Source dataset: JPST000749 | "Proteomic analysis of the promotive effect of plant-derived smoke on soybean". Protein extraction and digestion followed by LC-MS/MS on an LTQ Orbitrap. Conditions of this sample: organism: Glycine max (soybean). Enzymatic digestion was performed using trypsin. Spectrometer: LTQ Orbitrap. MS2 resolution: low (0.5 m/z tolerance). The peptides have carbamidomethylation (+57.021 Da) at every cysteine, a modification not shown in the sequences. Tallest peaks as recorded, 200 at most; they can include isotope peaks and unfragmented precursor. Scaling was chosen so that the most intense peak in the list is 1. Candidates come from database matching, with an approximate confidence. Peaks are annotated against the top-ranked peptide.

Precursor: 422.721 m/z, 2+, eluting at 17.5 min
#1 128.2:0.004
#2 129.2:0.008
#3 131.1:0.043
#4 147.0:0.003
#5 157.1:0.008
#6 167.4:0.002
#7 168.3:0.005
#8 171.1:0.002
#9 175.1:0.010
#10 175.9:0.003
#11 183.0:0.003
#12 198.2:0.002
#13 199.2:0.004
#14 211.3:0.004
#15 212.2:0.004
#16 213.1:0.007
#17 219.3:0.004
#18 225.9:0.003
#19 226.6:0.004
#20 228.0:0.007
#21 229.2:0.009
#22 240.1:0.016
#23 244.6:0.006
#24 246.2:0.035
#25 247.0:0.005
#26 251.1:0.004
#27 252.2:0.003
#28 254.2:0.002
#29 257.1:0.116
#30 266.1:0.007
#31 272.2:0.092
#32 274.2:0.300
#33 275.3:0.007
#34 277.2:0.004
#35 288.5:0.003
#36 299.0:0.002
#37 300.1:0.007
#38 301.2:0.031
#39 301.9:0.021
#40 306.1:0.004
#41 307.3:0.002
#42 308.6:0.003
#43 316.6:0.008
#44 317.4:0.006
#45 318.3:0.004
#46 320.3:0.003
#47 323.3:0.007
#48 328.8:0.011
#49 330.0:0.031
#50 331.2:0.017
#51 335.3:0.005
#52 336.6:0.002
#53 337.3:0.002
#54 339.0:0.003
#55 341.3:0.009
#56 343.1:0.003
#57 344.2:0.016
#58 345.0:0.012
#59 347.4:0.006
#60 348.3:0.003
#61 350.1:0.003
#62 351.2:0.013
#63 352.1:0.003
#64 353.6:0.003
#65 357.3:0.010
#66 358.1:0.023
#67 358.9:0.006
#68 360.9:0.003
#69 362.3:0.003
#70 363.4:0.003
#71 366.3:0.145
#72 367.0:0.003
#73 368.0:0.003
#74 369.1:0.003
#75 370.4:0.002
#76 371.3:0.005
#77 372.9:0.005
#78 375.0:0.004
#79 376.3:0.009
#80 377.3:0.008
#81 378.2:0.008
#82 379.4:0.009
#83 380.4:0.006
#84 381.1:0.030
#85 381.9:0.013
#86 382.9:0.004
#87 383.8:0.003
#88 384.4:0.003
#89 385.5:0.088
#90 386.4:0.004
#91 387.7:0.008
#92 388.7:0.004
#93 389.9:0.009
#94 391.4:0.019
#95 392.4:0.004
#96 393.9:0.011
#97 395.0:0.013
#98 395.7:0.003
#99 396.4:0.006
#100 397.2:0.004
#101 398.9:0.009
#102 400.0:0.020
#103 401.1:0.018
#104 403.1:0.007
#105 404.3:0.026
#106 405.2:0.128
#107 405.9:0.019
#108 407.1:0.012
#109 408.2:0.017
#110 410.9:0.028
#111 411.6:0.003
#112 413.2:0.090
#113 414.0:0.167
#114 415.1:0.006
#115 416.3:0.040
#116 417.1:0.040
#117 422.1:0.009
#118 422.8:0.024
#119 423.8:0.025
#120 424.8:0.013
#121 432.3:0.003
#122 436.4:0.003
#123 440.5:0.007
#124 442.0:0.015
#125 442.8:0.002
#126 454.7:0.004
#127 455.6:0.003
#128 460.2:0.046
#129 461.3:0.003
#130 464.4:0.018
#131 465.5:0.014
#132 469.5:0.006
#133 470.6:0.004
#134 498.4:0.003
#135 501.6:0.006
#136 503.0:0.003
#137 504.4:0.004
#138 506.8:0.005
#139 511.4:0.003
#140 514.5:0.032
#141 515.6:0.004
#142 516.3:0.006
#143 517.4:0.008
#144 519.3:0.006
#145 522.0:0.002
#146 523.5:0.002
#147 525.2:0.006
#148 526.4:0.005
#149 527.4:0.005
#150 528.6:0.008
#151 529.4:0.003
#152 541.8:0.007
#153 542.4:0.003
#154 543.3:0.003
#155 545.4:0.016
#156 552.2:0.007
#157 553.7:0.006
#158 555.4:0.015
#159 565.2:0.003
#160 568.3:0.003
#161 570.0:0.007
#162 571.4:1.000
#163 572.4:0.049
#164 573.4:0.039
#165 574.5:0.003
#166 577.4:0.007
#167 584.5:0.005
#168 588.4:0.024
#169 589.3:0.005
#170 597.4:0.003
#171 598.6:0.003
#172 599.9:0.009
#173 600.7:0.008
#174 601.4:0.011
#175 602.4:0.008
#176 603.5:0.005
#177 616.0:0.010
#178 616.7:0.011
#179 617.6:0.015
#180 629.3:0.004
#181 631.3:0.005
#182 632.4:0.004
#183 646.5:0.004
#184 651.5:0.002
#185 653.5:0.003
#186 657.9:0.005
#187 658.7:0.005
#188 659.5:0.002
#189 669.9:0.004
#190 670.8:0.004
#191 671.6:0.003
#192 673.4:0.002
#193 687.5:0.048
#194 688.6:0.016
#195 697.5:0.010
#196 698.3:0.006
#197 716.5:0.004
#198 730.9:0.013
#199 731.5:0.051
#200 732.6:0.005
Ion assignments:
y5: 571.4
b2: 274.2
parent-H2O^2: 414.0
y6^2: 366.3
y2: 272.2
y3: 385.5
y6: 731.5
y5 13C: 572.4
b4: 460.2
a2: 246.2
y4: 514.5
y6 13C: 732.6
y3 13C: 386.4
y4 13C: 515.6
b4 13C: 461.3
Leading candidate: LCGEIPR
Estimated probability: 99%
Close rivals: none close
Modifications: only the fixed ones | Elemental formula: C35H61N11O11S | Theoretical neutral mass: 843.4273 Da | Precursor neutral mass: 843.427 Da